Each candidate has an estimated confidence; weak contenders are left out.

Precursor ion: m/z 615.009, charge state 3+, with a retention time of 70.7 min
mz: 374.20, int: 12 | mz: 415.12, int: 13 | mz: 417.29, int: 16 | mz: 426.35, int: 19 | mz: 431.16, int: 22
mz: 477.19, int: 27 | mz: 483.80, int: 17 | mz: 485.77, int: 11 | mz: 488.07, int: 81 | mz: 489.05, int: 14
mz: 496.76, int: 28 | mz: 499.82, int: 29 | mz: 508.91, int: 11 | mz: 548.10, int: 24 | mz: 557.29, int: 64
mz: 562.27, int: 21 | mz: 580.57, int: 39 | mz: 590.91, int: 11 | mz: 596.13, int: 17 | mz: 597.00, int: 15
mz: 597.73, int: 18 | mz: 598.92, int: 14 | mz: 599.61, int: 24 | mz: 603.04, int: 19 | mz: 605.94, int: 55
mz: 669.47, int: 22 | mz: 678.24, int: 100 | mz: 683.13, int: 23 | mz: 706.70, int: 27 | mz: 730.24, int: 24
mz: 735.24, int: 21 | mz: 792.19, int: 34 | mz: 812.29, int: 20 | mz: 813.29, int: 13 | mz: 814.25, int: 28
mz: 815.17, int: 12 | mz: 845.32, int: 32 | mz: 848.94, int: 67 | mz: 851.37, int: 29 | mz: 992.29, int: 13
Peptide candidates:
1) RLIVNSPAFDLEGGNIK | 0.99
Modifications: none
Bond coverage: 9 of 16
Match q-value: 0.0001
Precursor neutral mass: 1842.005 Da
Fragment ions: 374.20 (y3), 431.16 (y4), 488.07 (y5), 730.24 (y7), 845.32 (y8), 992.29 (y9), 496.76 (y9^2), 580.57 (y11^2), 851.37 (b8), 426.35 (b8^2), 499.82 (b9^2), 557.29 (b10^2), 678.24 (b12^2), 706.70 (b13^2), 735.24 (b14^2), 792.19 (b15^2), 848.94 (b16^2), 417.29 (b8-18^2), 669.47 (b12-18^2), 489.05 (y5 13C)

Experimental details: Protease: trypsin. Acquired on Orbitrap Fusion Lumos with CID. Fragment m/z values are accurate only to about 0.5.